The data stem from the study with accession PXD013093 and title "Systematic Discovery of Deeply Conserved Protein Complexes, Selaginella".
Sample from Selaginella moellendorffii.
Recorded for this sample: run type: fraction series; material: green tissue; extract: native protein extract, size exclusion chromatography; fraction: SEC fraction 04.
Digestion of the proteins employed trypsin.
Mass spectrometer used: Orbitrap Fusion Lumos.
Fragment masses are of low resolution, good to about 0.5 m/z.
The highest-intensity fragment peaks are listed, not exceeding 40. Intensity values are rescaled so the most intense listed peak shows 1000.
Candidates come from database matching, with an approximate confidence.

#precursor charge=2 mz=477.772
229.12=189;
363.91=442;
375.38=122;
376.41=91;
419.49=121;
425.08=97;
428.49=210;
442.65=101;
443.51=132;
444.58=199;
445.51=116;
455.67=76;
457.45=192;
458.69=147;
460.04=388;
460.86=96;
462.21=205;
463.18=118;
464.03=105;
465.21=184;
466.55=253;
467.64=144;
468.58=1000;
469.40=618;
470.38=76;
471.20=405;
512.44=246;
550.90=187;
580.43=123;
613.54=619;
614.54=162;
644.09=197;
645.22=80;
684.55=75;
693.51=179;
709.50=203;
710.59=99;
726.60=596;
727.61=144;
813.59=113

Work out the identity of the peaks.
b2	229.12
y6++	363.91
y3	375.38
y7++	428.49
b4	443.51
precursor-H2O++	468.58
y4	512.44
b5	580.43
y5	613.54
y5 M+1	614.54
b6	693.51
y6-NH3	709.50
y6-NH3 M+1	710.59
y6	726.60
y6 M+1	727.61

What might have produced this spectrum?
VEITHISR [99%]

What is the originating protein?
PCI domain-containing protein (SELMODRAFT_437978, D8QSI4), residues 347 to 354; number of other genes with the same peptide: 1.

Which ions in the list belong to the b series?
b2, b4, b5 and b6.

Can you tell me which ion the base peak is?
m/z 468.58 represents precursor-H2O++, namely the whole peptide after loss of water.